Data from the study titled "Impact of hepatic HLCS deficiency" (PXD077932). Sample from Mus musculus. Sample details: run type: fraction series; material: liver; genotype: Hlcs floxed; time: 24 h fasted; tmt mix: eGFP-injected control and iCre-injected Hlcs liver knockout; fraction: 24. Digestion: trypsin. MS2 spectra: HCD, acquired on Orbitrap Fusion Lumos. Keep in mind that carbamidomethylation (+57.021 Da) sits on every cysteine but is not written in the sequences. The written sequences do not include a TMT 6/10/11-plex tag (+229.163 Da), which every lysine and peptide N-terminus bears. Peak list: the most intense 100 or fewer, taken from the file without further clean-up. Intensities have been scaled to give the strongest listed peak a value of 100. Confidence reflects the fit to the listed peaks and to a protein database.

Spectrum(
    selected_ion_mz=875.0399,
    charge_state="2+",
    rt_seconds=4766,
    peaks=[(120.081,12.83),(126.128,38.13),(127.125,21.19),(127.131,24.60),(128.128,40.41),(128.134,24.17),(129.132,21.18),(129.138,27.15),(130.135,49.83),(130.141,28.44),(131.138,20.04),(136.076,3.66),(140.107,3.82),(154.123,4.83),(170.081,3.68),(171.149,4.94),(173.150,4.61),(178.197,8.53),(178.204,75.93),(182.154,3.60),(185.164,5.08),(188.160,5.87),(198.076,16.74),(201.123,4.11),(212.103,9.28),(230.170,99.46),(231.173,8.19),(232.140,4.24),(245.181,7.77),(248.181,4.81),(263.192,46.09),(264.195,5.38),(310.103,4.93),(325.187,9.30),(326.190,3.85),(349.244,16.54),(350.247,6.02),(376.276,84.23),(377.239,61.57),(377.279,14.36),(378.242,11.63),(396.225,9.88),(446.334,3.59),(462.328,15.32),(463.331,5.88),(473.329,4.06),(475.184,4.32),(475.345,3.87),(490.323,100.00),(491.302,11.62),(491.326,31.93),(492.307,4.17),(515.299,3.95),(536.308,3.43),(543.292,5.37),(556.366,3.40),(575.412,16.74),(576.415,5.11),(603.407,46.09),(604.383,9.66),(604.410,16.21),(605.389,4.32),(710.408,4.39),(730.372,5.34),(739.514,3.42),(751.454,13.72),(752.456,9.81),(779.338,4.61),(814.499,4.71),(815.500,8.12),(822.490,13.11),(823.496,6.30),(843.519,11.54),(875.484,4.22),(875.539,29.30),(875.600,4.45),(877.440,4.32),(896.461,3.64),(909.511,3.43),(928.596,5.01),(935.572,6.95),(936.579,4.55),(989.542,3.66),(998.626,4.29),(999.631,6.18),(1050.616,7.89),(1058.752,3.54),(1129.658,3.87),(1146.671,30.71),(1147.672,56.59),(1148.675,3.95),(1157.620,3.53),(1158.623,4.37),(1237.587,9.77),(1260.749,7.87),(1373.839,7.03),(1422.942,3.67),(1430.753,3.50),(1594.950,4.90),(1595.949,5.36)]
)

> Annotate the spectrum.
376.276 y1 +K, 491.302 y2 +D, 604.383 y3 +I, 751.454 y4 +F, 822.490 y5 +A, 935.572 y6 +L, 1146.671 y8 +PN, 377.239 b1 +F, 490.323 b2 +L, 603.407 b3 +I, 814.499 b5 +PN, 998.626 b7 +LA, 349.244 a1, 462.328 a2, 575.412 a3, 212.103 PN internal, 325.187 IPN internal, 396.225 PNLA internal, 543.292 PNLAF internal, 120.081 imm. F, 230.170 intact tag, 126.128 reporter ion, 127.125 reporter ion, 127.131 reporter ion, 128.128 reporter ion, 128.134 reporter ion, 129.132 reporter ion, 129.138 reporter ion, 130.135 reporter ion, 130.141 reporter ion, 131.138 reporter ion, 231.173 intact tag isotope, 326.190 IPN internal isotope, 350.247 a1 isotope, 377.279 y1 isotope, 378.242 b1 isotope, 463.331 a2 isotope, 491.326 b2 isotope, 492.307 y2 isotope, 576.415 a3 isotope, 604.410 b3 isotope, 605.389 y3 isotope, 752.456 y4 isotope, 823.496 y5 isotope, 936.579 y6 isotope

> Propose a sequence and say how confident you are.
FLIPNLAFIDK [very strong]

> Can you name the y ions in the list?
y1, y2, y3, y4, y5, y6 and y8.